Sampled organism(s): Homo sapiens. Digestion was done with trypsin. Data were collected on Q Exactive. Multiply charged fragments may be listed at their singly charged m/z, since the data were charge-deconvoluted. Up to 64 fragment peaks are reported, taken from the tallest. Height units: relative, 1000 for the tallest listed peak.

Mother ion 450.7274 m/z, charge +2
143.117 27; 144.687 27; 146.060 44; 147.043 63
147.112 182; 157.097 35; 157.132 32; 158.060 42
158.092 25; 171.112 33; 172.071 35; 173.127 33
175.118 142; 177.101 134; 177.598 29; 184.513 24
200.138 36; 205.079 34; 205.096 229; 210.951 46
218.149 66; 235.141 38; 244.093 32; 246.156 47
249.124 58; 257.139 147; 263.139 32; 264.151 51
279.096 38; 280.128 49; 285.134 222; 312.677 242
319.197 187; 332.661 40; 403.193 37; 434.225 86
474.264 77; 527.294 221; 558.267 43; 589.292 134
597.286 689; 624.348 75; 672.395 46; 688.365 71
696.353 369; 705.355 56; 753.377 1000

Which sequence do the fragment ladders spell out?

A precursor at m/z 450.7274 with charge 2+ means a neutral mass of 899.440 Da.

The y ladder begins at 19.018 (water plus a proton) and is read from the C-terminus:
y1 147.112: +128.094 = K
y2 218.149: +71.037 = A
y3 319.197: +101.048 = T
y4 434.225: +115.028 = D
y5 597.286: +163.061 = Y
y6 696.353: +99.067 = V
y7 753.377: +57.024 = G
Interval from the last y ion to the full peptide (MH+): 147.07 = F

The peptide matched here is FGVYDTAK; its mass is calculated as 899.439 Da.

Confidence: 0.99
Fragment matches: 147.112 is y1, 157.097 is int(GV), 177.101 is a2, 200.138 is y2-H2O, 205.096 is b2, 218.149 is y2, 235.141 is int(VY-CO), 263.139 is int(VY), 279.096 is int(YD), 319.197 is y3, 434.225 is y4, 597.286 is y5, 696.353 is y6, 753.377 is y7